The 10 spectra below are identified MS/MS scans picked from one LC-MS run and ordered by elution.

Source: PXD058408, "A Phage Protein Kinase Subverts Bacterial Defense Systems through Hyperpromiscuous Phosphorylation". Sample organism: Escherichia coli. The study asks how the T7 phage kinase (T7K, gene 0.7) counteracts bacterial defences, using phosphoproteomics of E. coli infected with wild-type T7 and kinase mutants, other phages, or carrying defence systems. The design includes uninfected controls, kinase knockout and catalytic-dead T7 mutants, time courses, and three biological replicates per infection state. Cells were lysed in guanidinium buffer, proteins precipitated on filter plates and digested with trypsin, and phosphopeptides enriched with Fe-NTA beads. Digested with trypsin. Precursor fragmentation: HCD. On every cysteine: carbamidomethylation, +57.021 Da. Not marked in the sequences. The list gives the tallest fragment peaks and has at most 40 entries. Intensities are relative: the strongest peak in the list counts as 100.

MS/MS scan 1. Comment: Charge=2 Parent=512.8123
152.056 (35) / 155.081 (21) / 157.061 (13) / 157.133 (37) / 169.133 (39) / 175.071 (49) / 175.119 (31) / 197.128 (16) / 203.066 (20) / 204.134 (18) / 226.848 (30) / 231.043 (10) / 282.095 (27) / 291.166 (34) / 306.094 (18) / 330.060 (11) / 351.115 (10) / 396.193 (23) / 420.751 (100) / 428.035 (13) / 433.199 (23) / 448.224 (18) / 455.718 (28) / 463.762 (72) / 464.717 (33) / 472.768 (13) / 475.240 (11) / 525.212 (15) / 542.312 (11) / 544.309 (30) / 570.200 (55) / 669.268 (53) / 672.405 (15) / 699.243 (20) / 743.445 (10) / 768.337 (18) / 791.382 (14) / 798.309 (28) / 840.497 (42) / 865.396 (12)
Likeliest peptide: AIPAKPQATK, 0.90
PTMs: none | Formula: C46H81N13O13 | Error: +2.3 ppm | Intensity explained: 22% | Measured neutral mass: 1023.610 Da | Residues whose order the peaks leave open: A1-I2, P6-K10
Peaks accounted for:
y5	544.309
y6 +K	672.405
y7 +A	743.445
y8 +P	840.497
y8^2	420.751
a2	157.133

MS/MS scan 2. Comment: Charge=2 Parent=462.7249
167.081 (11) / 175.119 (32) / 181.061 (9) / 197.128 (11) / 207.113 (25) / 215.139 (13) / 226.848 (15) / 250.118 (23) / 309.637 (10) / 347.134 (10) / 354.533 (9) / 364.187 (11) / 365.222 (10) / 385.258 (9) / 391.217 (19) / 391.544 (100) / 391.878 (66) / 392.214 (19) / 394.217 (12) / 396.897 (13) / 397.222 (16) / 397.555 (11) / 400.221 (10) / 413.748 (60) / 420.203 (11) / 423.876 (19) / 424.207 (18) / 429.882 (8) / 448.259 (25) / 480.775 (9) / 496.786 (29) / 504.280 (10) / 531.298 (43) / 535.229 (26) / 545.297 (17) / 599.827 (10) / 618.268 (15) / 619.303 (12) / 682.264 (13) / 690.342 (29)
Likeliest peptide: AYADTVER, 0.90
PTMs: none | Formula: C39H61N11O15 | Error: +0.4 ppm | Intensity explained: 13% | Measured neutral mass: 923.435 Da | Residues whose order the peaks leave open: A1-Y2, T5-E7
Peaks accounted for:
y1 +R	175.119
y4 +TVE	504.280
y5 +D	619.303
y6 +A	690.342
a2	207.113

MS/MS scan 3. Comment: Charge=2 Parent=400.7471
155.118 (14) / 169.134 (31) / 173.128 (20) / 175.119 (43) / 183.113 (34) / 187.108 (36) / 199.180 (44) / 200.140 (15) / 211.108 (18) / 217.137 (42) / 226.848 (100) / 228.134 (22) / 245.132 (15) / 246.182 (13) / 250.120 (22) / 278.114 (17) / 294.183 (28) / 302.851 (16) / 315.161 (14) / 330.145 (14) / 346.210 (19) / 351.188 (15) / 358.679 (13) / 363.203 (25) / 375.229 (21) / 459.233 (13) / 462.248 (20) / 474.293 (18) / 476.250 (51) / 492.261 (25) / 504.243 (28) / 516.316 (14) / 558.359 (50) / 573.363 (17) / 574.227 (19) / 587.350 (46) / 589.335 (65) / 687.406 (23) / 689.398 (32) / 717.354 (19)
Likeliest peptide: LNVVEVK, 0.90
PTMs: none | Formula: C36H65N9O11 | Error: -0.9 ppm | Intensity explained: 13% | Measured neutral mass: 799.480 Da | Residues whose order the peaks leave open: V6-K7
Peaks accounted for:
y2 +VK	246.182
y3 +E	375.229
y4 +V	474.293
y5 +V	573.363
y6 +N	687.406
b2 +LN	228.134
b2-NH3	211.108
a2	200.140

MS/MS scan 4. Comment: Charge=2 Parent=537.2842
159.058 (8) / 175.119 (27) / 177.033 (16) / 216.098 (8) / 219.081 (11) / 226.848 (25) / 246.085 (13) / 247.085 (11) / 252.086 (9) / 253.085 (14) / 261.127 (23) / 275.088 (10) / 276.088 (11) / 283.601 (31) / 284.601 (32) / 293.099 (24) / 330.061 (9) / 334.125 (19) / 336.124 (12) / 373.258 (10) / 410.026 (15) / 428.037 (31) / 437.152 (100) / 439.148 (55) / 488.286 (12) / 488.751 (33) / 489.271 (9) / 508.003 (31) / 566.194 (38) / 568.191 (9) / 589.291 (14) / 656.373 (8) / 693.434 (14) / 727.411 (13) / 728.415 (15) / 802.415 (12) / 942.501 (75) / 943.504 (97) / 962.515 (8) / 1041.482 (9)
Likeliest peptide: ATVNVADLDR, 0.90
PTMs: none | Formula: C44H76N14O17 | Error: +2.4 ppm | Intensity explained: 6% | Measured neutral mass: 1072.554 Da | Residues whose order the peaks leave open: A1-V3, N4-V5, A6-D9
Peaks accounted for:
y1 +R	175.119
y5	589.291
y7 +NV	802.415

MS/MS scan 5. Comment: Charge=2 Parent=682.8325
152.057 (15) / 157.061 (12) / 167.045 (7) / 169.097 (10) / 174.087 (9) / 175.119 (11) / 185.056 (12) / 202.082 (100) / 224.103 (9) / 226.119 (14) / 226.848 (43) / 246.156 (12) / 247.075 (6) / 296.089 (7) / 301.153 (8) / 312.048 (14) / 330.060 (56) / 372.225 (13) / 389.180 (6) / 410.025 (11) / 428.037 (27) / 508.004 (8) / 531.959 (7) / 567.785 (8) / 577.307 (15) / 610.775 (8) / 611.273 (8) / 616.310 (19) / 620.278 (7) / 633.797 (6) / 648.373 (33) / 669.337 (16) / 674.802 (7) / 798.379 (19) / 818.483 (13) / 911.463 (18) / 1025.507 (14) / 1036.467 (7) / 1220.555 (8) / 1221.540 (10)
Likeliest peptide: MDNGEGLPQYIK, 0.90
PTMs: none | Formula: C59H93N15O20S | Error: +4.6 ppm | Intensity explained: 8% | Measured neutral mass: 1363.650 Da | Residues whose order the peaks leave open: M1-D2, N3-E5, G6-L7, P8-K12
Peaks accounted for:
y5	648.373
y7 +GL	818.483
b2 +MD	247.075

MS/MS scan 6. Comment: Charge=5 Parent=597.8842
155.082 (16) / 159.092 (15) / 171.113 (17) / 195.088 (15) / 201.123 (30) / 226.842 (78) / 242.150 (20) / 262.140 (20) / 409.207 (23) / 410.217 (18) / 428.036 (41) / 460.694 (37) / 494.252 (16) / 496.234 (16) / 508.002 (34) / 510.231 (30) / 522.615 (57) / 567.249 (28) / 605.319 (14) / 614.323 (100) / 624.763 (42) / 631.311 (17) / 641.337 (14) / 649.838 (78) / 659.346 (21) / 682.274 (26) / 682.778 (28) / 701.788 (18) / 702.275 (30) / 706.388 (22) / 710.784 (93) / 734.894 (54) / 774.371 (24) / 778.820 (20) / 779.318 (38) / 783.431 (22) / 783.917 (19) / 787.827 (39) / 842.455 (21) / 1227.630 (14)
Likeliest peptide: HGWLHCEVNDDGPGIAPDKIDHIFDK, 0.99
PTMs: only the fixed ones | Formula: C132H193N37O41S | Error: -1.0 ppm | Intensity explained: 80% | Measured neutral mass: 2984.385 Da | Residues whose order the peaks leave open: H1-G2, W3-L4, C6-E7, P17-I20, H22-I23, D25-K26
Peaks accounted for:
y2 +DK	262.140
y3 +F	409.207
y5 +HI	659.346
y6 +D	774.371
y10	1227.630
y10^2	614.323
y11^2 +A	649.838
y12^2 +I	706.388
y13^2 +G	734.894
y14^2 +P	783.431
y14^3	522.615
b2 +HG	195.088
b4 +WL	494.252
b5 +H	631.311
b7^2 +CE	460.694
b8^2 +V	510.231
b9^2 +N	567.249
b10^2 +D	624.763
b11^2 +D	682.274
b12^2 +G	710.784
b14^2 +PG	787.827
y5-H2O	641.337
y10-H2O^2	605.319
b12-H2O^2	701.788
b12-NH3^2	702.275
b14-H2O^2	778.820
b14-NH3^2	779.318
int(GP)	155.082
int(GI)	171.113
int(GIA)	242.150
Imm-W	159.092
b11^2 M+1	682.778

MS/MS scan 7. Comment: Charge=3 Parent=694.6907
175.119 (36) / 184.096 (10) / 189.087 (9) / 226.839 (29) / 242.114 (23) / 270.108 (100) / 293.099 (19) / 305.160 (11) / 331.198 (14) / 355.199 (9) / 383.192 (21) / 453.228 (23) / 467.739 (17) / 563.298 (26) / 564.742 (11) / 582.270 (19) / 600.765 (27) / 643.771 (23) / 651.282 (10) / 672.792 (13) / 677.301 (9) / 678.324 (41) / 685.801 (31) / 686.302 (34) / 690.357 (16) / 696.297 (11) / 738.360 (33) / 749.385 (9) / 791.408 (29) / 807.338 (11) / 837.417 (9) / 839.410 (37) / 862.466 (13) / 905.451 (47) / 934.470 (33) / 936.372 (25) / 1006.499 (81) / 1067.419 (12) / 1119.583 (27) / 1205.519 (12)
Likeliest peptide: KFTGEVSLTGQPFVMEPSK, 0.90
PTMs: none | Formula: C94H148N22O29S | Error: -0.0 ppm | Intensity explained: 10% | Measured neutral mass: 2081.050 Da | Residues whose order the peaks leave open: K1-S7, T9-Q11, F13-E16, P17-K19
Peaks accounted for:
y3 +PSK	331.198
y7	837.417
y8 +P	934.470
y8^2	467.739
b7	749.385
b8 +L	862.466

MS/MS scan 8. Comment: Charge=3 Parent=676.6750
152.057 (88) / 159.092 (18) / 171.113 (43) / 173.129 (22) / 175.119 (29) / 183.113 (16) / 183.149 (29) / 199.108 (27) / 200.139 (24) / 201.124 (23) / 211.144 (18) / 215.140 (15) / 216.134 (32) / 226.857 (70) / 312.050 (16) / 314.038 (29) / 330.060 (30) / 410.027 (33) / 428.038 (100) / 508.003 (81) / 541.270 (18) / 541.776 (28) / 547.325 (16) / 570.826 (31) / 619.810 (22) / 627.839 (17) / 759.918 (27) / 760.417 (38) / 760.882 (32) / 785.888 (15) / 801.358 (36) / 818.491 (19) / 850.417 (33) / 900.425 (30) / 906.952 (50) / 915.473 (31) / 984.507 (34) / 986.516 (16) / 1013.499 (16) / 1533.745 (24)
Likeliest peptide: SKIEAEEEKFDFSILDK, 0.90
PTMs: none | Formula: C91H142N20O32 | Error: -3.3 ppm | Intensity explained: 15% | Measured neutral mass: 2027.003 Da | Residues whose order the peaks leave open: S1-K2, A5-K9, F10-K17
Peaks accounted for:
y8	984.507
y13^2	785.888
y14^2 +E	850.417
y15^2 +I	906.952
b2 +SK	216.134
b2-NH3	199.108

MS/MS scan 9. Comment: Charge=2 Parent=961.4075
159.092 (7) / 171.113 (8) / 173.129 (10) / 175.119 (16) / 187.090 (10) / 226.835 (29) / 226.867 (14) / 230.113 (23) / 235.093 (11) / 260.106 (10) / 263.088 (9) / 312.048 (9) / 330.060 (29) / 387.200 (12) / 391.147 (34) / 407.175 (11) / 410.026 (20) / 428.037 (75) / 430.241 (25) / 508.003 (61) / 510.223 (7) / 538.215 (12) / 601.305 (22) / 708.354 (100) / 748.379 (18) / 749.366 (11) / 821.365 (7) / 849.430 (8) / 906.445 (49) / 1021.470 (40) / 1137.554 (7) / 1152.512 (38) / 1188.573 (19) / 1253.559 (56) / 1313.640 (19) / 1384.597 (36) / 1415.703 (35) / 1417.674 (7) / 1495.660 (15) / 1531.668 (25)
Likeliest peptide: MMQFMTMDGTFGNPASR, 0.99
PTMs: none | Formula: C80H124N22O25S4 | Error: +0.7 ppm | Intensity explained: 45% | Measured neutral mass: 1920.800 Da | Residues whose order the peaks leave open: G9-T10, G12-N13, P14-S16
Peaks accounted for:
y1 +R	175.119
y4 +PAS	430.241
y6 +GN	601.305
y7 +F	748.379
y9 +GT	906.445
y10 +D	1021.470
y11 +M	1152.512
y12 +T	1253.559
y13 +M	1384.597
y14 +F	1531.668
b2 +MM	263.088
b3 +Q	391.147
b4 +F	538.215
y15-H2O^2	821.365
a2	235.093
a4	510.223
int(MQ)	260.106
int(MQF)	407.175

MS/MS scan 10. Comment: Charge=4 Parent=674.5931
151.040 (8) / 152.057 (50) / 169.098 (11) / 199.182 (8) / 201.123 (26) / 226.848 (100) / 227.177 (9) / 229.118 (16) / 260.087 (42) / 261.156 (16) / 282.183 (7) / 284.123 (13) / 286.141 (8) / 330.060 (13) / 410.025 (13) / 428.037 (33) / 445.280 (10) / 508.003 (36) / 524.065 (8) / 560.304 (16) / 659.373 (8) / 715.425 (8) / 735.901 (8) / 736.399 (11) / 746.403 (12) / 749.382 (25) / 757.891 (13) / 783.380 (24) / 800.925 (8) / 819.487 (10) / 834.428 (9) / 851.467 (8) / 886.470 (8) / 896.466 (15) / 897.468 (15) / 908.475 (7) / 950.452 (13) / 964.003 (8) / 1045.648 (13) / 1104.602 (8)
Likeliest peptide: SGDIDPAIIFHLHDTLGM(ox)SVDAINK, 0.90
PTMs: oxidation on M18 | Formula: C118H187N31O39S | Error: +4.1 ppm | Intensity explained: 17% | Measured neutral mass: 2694.343 Da | Residues whose order the peaks leave open: S1-D3, I4-L16, G17-M18, A22-I23, N24-K25
Peaks accounted for:
y2 +NK	261.156
y4 +AI	445.280
y5 +D	560.304
y6 +V	659.373
y7 +S	746.403
y9 +GM(ox)	950.452
b3 +SGD	260.087